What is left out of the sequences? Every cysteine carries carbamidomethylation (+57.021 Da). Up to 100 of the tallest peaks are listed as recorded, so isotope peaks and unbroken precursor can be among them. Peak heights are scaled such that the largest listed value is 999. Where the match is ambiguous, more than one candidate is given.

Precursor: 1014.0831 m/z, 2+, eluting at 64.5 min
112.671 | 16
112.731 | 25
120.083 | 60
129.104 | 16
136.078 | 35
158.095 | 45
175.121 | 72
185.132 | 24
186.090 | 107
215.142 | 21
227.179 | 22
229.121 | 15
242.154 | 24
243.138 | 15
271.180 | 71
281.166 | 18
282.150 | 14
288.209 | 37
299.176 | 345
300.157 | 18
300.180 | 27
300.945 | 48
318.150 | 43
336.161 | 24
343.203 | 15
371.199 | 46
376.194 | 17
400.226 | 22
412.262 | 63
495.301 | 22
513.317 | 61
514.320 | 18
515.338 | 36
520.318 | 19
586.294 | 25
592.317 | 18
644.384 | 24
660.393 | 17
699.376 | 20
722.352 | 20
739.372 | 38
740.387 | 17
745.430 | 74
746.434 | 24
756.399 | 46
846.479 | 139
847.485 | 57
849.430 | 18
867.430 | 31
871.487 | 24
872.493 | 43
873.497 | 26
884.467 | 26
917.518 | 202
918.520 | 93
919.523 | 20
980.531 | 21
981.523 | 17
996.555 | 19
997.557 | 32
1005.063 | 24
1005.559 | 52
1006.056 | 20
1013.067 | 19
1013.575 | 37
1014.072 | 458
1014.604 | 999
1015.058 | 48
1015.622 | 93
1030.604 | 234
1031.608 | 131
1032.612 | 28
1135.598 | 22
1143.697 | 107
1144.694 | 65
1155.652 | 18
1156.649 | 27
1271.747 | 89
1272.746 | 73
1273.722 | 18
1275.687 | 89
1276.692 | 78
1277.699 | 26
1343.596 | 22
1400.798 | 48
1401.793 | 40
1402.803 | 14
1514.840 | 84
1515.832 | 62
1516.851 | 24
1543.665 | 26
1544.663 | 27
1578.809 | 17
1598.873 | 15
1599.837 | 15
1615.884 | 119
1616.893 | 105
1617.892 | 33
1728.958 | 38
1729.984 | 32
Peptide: NALLTNEQILATTENLLR (highly likely)
Error: +22.6 ppm
Share of listed intensity explained: 59%
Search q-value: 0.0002
Precursor neutral mass: 2026.152 Da
Order taken from the database: N1-A2, N15-L16
Ion assignments:
175.12: y1
288.21: y2
515.34: y4
644.38: y5
745.43: y6
846.48: y7
917.52: y8
1030.60: y9
1143.70: y10
1271.75: y11
1400.80: y12
1514.84: y13
1615.88: y14
186.09: b2
299.18: b3
412.26: b4
756.40: b7
884.47: b8
1598.87: y14-NH3
281.17: b3-H2O
282.15: b3-NH3
495.30: b5-H2O
739.37: b7-NH3
867.43: b8-NH3
158.10: a2
271.18: a3
1005.06: p-H2O^2
1005.56: p-NH3^2
1014.07: p^2
185.13: int(AL)
215.14: int(LT)
227.18: int(LL)
242.15: int(QI)
371.20: int(EQI)
300.18: b3 isotope
746.43: y6 isotope
847.49: y7 isotope
918.52: y8 isotope
919.52: y8 2nd isotope
1006.06: p-NH3^2 isotope
1031.61: y9 isotope
1032.61: y9 2nd isotope
1144.69: y10 isotope
1272.75: y11 isotope
1401.79: y12 isotope
1402.80: y12 2nd isotope
1515.83: y13 isotope
1616.89: y14 isotope
1617.89: y14 2nd isotope

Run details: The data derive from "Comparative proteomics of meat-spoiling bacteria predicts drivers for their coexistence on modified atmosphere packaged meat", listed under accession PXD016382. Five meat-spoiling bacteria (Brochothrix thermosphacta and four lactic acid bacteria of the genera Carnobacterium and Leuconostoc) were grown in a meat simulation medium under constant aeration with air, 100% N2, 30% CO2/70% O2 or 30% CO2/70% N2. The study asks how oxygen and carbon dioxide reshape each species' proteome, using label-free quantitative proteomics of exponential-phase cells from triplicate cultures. Enzyme used for proteolysis: trypsin. Data were collected with HCD fragmentation on Q Exactive HF-X.